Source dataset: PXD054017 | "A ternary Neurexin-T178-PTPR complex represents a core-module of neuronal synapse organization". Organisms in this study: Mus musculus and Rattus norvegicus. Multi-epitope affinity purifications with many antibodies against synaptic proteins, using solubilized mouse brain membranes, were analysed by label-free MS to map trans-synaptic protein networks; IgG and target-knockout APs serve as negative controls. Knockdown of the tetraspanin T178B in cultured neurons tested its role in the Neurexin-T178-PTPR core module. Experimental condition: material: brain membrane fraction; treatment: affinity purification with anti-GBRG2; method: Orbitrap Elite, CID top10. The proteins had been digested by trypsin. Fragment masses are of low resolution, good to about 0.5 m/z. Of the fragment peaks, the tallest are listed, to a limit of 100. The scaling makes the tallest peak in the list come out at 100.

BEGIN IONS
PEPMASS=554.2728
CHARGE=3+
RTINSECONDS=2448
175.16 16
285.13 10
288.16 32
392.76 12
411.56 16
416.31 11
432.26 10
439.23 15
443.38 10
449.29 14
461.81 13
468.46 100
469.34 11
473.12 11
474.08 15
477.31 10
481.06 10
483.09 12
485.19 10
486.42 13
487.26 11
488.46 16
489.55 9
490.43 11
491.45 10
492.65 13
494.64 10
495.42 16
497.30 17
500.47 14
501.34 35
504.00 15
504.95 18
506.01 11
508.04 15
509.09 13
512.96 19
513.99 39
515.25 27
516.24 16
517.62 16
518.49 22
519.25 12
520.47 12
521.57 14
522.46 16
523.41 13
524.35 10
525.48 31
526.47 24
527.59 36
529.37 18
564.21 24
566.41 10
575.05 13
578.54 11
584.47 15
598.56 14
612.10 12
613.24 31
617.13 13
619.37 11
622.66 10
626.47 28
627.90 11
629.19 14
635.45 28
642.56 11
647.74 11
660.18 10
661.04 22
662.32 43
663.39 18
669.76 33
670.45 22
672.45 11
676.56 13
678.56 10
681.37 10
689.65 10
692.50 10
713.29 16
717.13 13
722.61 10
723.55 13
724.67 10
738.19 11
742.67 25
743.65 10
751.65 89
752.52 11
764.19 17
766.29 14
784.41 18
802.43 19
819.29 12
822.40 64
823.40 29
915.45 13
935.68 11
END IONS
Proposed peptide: ARDIQEALEAC[+57.0215]QTR 90%
Modifications: carbamidomethylation on C11 | Molecular formula: C66H113N23O25S | Monoisotopic mass: 1659.7999 Da | Share of listed intensity explained: 11% | Cleavages seen: 7 of 13 | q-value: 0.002 | Order not fixed by the main ion series: A1-Q5, C11-T13
Assignments:
m/z 175.16: y1
m/z 392.76: b7^2
m/z 439.23: y7^2 or b4-NH3
m/z 449.29: b8^2
m/z 513.99: b9^2
m/z 564.21: y4
m/z 584.47: b5
m/z 635.45: y5
m/z 713.29: b6
m/z 784.41: b7